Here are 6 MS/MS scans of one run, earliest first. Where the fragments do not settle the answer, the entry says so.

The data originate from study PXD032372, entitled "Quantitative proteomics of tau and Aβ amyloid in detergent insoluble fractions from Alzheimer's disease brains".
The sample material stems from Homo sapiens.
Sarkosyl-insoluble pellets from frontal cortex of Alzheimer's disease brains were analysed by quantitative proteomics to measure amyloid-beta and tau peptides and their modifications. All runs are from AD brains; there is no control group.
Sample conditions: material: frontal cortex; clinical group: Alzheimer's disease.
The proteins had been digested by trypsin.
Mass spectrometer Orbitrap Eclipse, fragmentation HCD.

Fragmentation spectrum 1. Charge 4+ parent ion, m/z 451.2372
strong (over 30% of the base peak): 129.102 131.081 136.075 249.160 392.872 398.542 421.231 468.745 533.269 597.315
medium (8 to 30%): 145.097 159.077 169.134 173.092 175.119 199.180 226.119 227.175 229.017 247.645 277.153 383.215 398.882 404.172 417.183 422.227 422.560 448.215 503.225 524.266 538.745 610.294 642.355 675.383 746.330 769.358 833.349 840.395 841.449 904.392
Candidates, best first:
* HNQVSAQPVPQEPSRK 60%
What each peak is: y1-H2O at 129.10 | y7++ at 421.23 | y7 at 841.45

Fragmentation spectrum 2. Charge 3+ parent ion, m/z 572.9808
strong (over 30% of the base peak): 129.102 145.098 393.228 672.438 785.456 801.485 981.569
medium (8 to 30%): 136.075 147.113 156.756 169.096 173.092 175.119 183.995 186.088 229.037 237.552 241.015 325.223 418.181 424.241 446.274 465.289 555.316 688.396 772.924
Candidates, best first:
* ATGQSYKPVPAIQTQK 90%
Modified residues: none
Monoisotopic mass: 1715.9206 Da
Backbone bonds with an ion: 5 of 15
Protein's organism: Homo sapiens
What each peak is: y1-H2O at 129.10 | y7 at 785.46 | y9 at 981.57 | y7++ at 393.23 | a2 at 145.10 | b2 at 173.09 | y6 at 688.40 | y1 at 147.11 | y14++ at 772.92 | GQ internal at 186.09 | PA internal at 169.10 | KPV internal at 325.22 | immonium Y at 136.08

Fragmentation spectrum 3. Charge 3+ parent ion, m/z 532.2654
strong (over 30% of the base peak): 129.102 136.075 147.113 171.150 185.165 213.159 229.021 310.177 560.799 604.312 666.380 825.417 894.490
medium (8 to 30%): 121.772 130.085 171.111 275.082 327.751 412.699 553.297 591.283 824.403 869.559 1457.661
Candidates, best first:
* NC[+57.0215]LSPEDIIDKYK 99%
Modified residues: carbamidomethylation on C2
Monoisotopic mass: 1593.7709 Da
Backbone bonds with an ion: 8 of 12
Protein's organism: Homo sapiens
What each peak is: y9++ at 560.80 | y1-H2O at 129.10 | y10++ at 604.31 | immonium Y at 136.08 | y5 at 666.38 | y7 at 894.49 | y1 at 147.11 | y2 at 310.18 | b2 at 275.08 | y1-NH3 at 130.09 | y4 at 553.30

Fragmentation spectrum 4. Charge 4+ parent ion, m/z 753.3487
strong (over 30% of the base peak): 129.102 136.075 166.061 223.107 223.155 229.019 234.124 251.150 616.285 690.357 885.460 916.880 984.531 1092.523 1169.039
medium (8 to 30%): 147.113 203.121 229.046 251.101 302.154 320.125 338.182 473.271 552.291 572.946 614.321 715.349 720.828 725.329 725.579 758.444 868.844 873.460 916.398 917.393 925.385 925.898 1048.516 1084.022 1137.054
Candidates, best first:
* LHSYSSPTFC[+57.0215]DHC[+57.0215]GSLLYGLVHQGM[+15.9949]K 90%
Modified residues: carbamidomethylation on C10, carbamidomethylation on C13 and oxidation on M25
Monoisotopic mass: 3009.3572 Da
Backbone bonds with an ion: 9 of 25
Protein's organism: Homo sapiens
What each peak is: b2 at 251.15 | immonium Y at 136.08 | y9-CH4SO at 984.53 | y8 at 885.46 | y5 at 616.29 | a2 at 223.16 | y1-H2O at 129.10 | y6 at 715.35 | b16++ at 925.39 | y1 at 147.11 | b3 at 338.18 | y9 at 1048.52 | y5-CH4SO at 552.29 | b15++ at 868.84

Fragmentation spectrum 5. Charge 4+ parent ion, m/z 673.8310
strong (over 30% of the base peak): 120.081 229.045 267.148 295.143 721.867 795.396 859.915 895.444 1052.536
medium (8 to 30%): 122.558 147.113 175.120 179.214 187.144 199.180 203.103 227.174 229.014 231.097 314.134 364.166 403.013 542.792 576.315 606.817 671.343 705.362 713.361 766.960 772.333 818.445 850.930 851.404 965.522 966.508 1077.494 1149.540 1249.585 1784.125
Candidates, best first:
* TETIEESLAEFTEQFNQLHNRR 90%
Modified residues: none
Monoisotopic mass: 2691.2889 Da
Backbone bonds with an ion: 9 of 21
Protein's organism: Homo sapiens
What each peak is: immonium F at 120.08 | y14++ at 895.44 | y13++ at 859.92 | y12++ at 795.40 | y11++ at 721.87 | y9++ at 606.82 | b2 at 231.10 | b7-H2O at 772.33 | y10++ at 671.34 | y8++ at 542.79 | a2 at 203.10 | y11-NH3++ at 713.36 | y13-H2O++ at 850.93 | y1 at 175.12 | y13-NH3++ at 851.40 | b3-H2O at 314.13

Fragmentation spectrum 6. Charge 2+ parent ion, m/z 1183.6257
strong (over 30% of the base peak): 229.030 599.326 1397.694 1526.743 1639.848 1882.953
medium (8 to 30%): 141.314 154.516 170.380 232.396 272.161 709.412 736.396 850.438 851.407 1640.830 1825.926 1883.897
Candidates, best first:
* GLTIVGSVLEGTFLENHPQAQR 90%
Modified residues: none
Monoisotopic mass: 2365.2390 Da
Backbone bonds with an ion: 9 of 21
Protein's organism: Homo sapiens
What each peak is: y12 at 1397.69 | y5 at 599.33 | y14 at 1639.85 | y17 at 1882.95 | y13 at 1526.74 | b3 at 272.16 | y16 at 1825.93 | b8-H2O at 709.41 | y6 at 736.40 | y7 at 850.44